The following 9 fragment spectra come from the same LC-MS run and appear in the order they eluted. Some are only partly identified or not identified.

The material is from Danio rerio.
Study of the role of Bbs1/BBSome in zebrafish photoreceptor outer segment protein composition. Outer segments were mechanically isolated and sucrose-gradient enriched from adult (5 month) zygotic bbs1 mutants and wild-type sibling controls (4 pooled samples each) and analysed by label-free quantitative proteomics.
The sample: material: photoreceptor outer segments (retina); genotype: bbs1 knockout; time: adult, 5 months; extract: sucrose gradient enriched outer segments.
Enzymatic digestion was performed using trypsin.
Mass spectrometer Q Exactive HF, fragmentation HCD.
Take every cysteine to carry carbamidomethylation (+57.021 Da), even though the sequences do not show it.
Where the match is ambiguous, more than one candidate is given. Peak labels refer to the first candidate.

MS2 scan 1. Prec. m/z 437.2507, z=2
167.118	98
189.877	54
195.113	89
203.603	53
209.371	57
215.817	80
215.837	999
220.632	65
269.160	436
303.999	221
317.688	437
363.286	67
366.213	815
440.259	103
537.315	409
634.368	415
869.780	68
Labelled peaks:
mz,ion
366.213,y7²⁺
317.688,y6²⁺
269.160,y5²⁺
634.368,y6
537.315,y5
440.259,y4
167.118,int(PP-CO)
195.113,int(PP)
220.632,y4²⁺
Rank 1: AAPPPPPAR (99%)
PTMs: none
Monoisotopic mass: 872.4868 Da
Precursor mass error: +0.0 ppm
Share of listed intensity explained: 64%
Bonds covered: 4 of 8
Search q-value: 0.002
Neutral mass: 872.487 Da

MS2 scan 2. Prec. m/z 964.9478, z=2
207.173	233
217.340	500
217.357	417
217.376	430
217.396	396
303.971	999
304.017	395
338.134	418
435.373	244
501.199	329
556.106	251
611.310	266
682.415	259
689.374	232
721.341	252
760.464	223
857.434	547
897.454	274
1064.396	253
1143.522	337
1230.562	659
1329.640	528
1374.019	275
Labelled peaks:
mz,ion
1230.562,y12
857.434,y8
1329.640,y13
338.134,b3
1143.522,y11
501.199,b4
Rank 1: SSYYVVSGNDPTAQEPSK (90%)
PTMs: none
Monoisotopic mass: 1927.8800 Da
Precursor mass error: +0.6 ppm
Share of listed intensity explained: 32%
Bonds covered: 6 of 17
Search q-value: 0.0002
Neutral mass: 1927.881 Da

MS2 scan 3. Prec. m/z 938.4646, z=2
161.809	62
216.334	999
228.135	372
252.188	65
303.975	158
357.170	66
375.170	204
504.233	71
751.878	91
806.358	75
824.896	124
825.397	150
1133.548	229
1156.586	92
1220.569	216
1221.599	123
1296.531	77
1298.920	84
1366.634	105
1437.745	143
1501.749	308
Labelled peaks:
mz,ion
228.135,b2
1501.749,y14
1133.548,y10
1220.569,y11
375.170,b3
825.397,y15²⁺ 13C
1437.745,y14-CH4SO
824.896,y15²⁺
1156.586,y11-CH4SO
Rank 1: VQM(ox)PALSPTM(ox)EEGNIVK (90%)
PTMs: oxidation on M3 and oxidation on M10
Monoisotopic mass: 1874.9118 Da
Precursor mass error: +1.5 ppm
Share of listed intensity explained: 48%
Bonds covered: 4 of 16
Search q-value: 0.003
Neutral mass: 1874.915 Da

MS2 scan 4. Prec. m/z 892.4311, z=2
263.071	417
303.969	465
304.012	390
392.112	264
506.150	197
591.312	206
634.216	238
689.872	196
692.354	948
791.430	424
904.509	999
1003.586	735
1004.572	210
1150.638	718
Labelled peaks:
mz,ion
904.509,y9
692.354,y7
1003.586,y10
1150.638,y11
791.430,y8
263.071,b2
392.112,b3
634.216,b5
591.312,y6
506.150,b4
Rank 1: M(ox)DENQFVLVTSTNAAK (99%)
PTMs: oxidation on M1
Monoisotopic mass: 1782.8458 Da
Precursor mass error: +1.0 ppm
Share of listed intensity explained: 80%
Bonds covered: 9 of 15
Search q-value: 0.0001
Neutral mass: 1782.848 Da

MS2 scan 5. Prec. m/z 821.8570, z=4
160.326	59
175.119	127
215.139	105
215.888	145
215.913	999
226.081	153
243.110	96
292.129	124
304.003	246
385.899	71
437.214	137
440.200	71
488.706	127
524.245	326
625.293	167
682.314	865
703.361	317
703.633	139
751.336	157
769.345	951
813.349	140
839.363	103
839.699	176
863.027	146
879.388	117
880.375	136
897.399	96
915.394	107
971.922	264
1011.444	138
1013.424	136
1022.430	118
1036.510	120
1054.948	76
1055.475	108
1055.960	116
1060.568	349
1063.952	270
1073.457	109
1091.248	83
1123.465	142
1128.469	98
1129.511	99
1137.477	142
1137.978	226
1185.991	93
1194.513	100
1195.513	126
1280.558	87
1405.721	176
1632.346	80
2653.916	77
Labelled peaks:
mz,ion
769.345,y7
682.314,y6
524.245,y4
1063.952,b18-H2O²⁺
971.922,b16²⁺
1137.978,b19²⁺ 13C
839.699,b21³⁺ 13C
625.293,y5
751.336,y7-H2O
1123.465,y10-NH3
1137.477,b19²⁺
1011.444,y9
437.214,y3
1013.424,b17-H2O²⁺
880.375,y8-NH3
175.119,y1
1022.430,b17²⁺
879.388,y8-H2O
839.363,b21³⁺
1194.513,b20²⁺
1128.469,b19-H2O²⁺
243.110,int(NQ)
897.399,y8
1185.991,b20-NH3²⁺
440.200,y8-H2O²⁺
Rank 1: MTVAHM(ox)WFDNQIHEADTTENQSGTSFDR (60%) or M(ox)TVAHMWFDNQIHEADTTENQSGTSFDR (30%)
Neutral mass: 3283.399 Da

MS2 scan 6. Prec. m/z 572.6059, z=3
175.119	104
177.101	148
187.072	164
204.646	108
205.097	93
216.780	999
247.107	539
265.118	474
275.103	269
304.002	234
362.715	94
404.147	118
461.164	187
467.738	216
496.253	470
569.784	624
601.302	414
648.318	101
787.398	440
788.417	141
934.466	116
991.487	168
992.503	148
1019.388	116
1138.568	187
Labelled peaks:
mz,ion
569.784,y10²⁺
265.118,a2
496.253,y9²⁺
787.398,y7
601.302,y5
275.103,b2-H2O
467.738,y8²⁺
1138.568,y10
461.164,b4-H2O
991.487,y9
187.072,int(EG)
177.101,int(FG-CO)
404.147,b3-H2O
934.466,y8
175.119,y1
205.097,int(FG)
Rank 1: EYEGVFGFSVSHTTR (90%)
PTMs: none
Monoisotopic mass: 1714.7951 Da
Precursor mass error: +0.4 ppm
Share of listed intensity explained: 63%
Bonds covered: 6 of 14
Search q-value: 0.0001
Neutral mass: 1714.796 Da

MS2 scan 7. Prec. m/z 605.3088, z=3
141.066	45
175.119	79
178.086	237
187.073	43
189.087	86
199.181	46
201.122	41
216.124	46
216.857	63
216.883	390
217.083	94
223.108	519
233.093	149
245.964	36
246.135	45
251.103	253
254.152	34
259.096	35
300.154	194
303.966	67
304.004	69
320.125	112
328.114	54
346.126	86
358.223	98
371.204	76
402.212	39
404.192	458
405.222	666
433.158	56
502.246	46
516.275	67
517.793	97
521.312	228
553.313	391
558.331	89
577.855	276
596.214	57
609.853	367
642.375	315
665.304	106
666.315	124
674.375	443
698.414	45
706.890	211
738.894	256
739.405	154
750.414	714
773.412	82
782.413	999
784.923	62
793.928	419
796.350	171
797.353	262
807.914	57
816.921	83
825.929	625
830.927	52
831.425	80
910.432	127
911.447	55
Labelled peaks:
mz,ion
782.413,y14²⁺
750.414,y14-CH4SO²⁺
825.929,y15²⁺
223.108,a2
674.375,y12²⁺
793.928,y15-CH4SO²⁺
553.313,y10²⁺
609.853,y11²⁺
642.375,y12-CH4SO²⁺
577.855,y11-CH4SO²⁺
738.894,y13²⁺
251.103,b2
521.312,y10-CH4SO²⁺
233.093,b2-H2O
320.125,b3-H2O
517.793,y9²⁺
217.083,int(SE)
346.126,int(SEE)
189.087,int(SE-CO)
816.921,y15-H2O²⁺
773.412,y14-H2O²⁺
175.119,y1
433.158,int(SSEE)
328.114,int(SEE-H2O)
201.122,int(TV)
Rank 1: YSSEEIAM(ox)ATVTALRR (99%)
PTMs: oxidation on M8
Monoisotopic mass: 1812.9040 Da
Precursor mass error: +0.3 ppm
Share of listed intensity explained: 61%
Bonds covered: 8 of 15
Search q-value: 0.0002
Neutral mass: 1812.905 Da

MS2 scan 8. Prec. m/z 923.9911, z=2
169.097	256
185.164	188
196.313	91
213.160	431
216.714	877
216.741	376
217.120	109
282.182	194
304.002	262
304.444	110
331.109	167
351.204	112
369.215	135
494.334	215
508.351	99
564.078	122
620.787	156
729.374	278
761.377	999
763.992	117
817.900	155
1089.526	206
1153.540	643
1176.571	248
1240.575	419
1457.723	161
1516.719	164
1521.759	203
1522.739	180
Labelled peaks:
mz,ion
761.377,y14²⁺
1153.540,y10
213.160,b2
1240.575,y11
729.374,y14-CH4SO²⁺
169.097,int(PA)
1176.571,y11-CH4SO
494.334,b5
1521.759,y14
282.182,int(LPA)
185.164,a2
620.787,y11²⁺
369.215,int(PALS)
Rank 1: VLLPALSPTM(ox)TM(ox)GTVQR (90%)
PTMs: oxidation on M10 and oxidation on M12
Monoisotopic mass: 1845.9692 Da
Precursor mass error: -0.9 ppm
Share of listed intensity explained: 57%
Bonds covered: 5 of 16
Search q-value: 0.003
Neutral mass: 1845.968 Da

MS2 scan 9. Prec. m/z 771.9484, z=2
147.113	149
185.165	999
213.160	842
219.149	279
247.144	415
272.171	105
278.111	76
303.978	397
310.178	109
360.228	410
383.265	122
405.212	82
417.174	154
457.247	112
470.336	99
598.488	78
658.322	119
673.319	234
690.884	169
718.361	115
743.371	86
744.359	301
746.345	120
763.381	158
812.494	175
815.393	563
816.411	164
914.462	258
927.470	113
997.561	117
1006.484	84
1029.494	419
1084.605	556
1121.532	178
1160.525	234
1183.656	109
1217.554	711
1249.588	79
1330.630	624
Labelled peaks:
mz,ion
1084.605,y11
247.144,b2
360.228,b3
219.149,a2
812.494,y8
147.113,y1
997.561,y10
1183.656,y12
Rank 1: FVLVSGQGPVLDIAK (90%)
PTMs: none
Monoisotopic mass: 1541.8817 Da
Precursor mass error: +0.3 ppm
Share of listed intensity explained: 22%
Bonds covered: 6 of 14
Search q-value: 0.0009
Neutral mass: 1541.882 Da
Likely also present: IVIGMDVAASEFYK, charge 2, m/z 771.90; its peaks: b2 213.160, y2 310.178, b4 383.265, y3 457.247, y5 673.319, y6 744.359, y7 815.393, y8 914.462, y9 1029.494, y10 1160.525, y11 1217.554, y12 1330.630